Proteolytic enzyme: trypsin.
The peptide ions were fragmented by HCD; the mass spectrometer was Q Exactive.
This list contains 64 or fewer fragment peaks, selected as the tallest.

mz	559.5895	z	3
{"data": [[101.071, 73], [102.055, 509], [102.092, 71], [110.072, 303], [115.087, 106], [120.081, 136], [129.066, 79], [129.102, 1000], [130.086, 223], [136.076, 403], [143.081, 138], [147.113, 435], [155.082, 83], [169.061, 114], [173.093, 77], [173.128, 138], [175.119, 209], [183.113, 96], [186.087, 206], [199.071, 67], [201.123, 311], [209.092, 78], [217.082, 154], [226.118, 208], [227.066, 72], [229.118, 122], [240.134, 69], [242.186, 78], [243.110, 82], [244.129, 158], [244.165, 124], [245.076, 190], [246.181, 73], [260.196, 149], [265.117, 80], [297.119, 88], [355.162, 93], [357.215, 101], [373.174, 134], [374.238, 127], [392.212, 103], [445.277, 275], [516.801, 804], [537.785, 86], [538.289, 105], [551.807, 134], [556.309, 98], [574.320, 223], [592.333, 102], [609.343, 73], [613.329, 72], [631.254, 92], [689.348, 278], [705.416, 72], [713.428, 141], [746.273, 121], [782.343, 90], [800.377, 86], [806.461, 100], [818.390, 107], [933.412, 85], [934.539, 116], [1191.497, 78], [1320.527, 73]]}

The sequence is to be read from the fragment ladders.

Taking the precursor at m/z 559.5895 with its charge of 3+, we get a neutral mass of 1675.747 Da.

y ladder, read from the C-terminal end, beginning with water plus a proton (19.018):
y1 147.113: +128.095 = K
y2 260.196: +113.083 = L/I
y3 374.238: +114.042 = N
y4 445.277: +71.039 = A
y5 574.320: +129.043 = E
y6 689.348: +115.028 = D
y7 818.390: +129.042 = E
y8 933.412: +115.022 = D
y10 1191.497: +258.085 = tentatively E + E
y11 1320.527: +129.030 = E
From: last y ion; to: whole peptide (MH+); difference: 356.23 = an unassigned stretch

From the N-terminus, the b series, with one proton (1.007) as its origin:
b2 229.118: +228.111 = a gap that may be D + L/I, or E + V, or M + P (this step gives no order)
b3 357.215: +128.097 = K

Putting the steps together: {228.111}KE{258.085}DEDEANLK. This is not a full sequence. Leu and Ile weigh the same, so both are written L.

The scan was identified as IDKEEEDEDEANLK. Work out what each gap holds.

ID accounts for the 228.111 gap (calc. 228.111).
EE accounts for the 258.085 gap (calc. 258.085).
Whole peptide: calculated 1675.742 Da, measured 1675.747.

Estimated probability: 0.99
Explained peaks: 129.10 -> y_1-H2O | 102.06 -> immonium E | 147.11 -> y_1 | 201.12 -> a_2 | 689.35 -> y_6 | 445.28 -> y_4 | 574.32 -> y_5 | 130.09 -> y_1-NH3 | 260.20 -> y_2 | 373.17 -> internal DKE | 374.24 -> y_3 | 229.12 -> b_2 | 818.39 -> y_7 | 357.22 -> b_3 | 556.31 -> y_5-H2O | 355.16 -> internal DKE-H2O | 782.34 -> y_13++ | 800.38 -> y_7-H2O | 933.41 -> y_8 | 1191.50 -> y_10 | 242.19 -> y_2-H2O | 1320.53 -> y_11